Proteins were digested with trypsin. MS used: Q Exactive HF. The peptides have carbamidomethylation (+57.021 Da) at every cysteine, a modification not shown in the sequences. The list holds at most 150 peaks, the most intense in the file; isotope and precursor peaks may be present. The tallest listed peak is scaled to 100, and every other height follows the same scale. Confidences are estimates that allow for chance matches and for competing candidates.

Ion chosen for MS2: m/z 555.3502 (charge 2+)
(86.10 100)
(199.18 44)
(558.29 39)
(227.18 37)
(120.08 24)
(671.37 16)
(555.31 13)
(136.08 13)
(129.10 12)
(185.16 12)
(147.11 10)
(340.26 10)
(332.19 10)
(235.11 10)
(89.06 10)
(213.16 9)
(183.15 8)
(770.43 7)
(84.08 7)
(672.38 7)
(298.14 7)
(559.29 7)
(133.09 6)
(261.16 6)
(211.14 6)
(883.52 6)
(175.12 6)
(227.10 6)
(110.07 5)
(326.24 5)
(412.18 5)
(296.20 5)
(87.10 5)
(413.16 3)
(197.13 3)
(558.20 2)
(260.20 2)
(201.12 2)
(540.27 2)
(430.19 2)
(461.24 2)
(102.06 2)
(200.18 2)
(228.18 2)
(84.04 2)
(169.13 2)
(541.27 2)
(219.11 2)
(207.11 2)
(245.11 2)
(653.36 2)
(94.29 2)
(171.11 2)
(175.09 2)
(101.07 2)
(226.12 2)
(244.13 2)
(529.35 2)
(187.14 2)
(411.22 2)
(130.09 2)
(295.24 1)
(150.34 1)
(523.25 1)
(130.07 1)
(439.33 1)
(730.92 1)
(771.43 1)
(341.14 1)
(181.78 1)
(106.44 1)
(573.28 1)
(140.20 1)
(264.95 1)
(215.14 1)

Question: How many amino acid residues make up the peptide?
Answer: The peptide has 10 residues.

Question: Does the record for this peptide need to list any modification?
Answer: No, none to report.

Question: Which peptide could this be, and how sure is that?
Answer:
1. LLLVLPEANK | 0.99

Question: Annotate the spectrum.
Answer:
| m/z | ion |
|---|---|
| 84.04 | immonium E-H2O |
| 84.08 | immonium K-NH3 |
| 86.10 | immonium L/I |
| 87.10 | immonium L/I isotope |
| 102.06 | immonium E |
| 129.10 | y(1)-H2O |
| 130.09 | y(1)-NH3 |
| 147.11 | y(1) |
| 183.15 | internal-LP-CO |
| 185.16 | internal-LV-CO |
| 199.18 | a(2) |
| 200.18 | a(2) isotope |
| 211.14 | internal-LP |
| 213.16 | internal-LV |
| 227.10 | internal-PE |
| 227.18 | b(2) |
| 228.18 | b(2) isotope |
| 244.13 | y(2)-NH3 |
| 261.16 | y(2) |
| 298.14 | internal-PEA |
| 326.24 | internal-LLV |
| 332.19 | y(3) |
| 340.26 | b(3) |
| 411.22 | internal-LPEA |
| 412.18 | internal-PEAN |
| 439.33 | b(4) |
| 461.24 | y(4) |
| 540.27 | y(5)-H2O |
| 541.27 | y(5)-NH3 |
| 558.29 | y(5) |
| 559.29 | y(5) isotope |
| 653.36 | y(6)-H2O |
| 671.37 | y(6) |
| 672.38 | y(6) isotope |
| 770.43 | y(7) |
| 771.43 | y(7) isotope |
| 883.52 | y(8) |

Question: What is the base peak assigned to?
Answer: That peak, m/z 86.10, is immonium L/I: the immonium ion of leucine or isoleucine.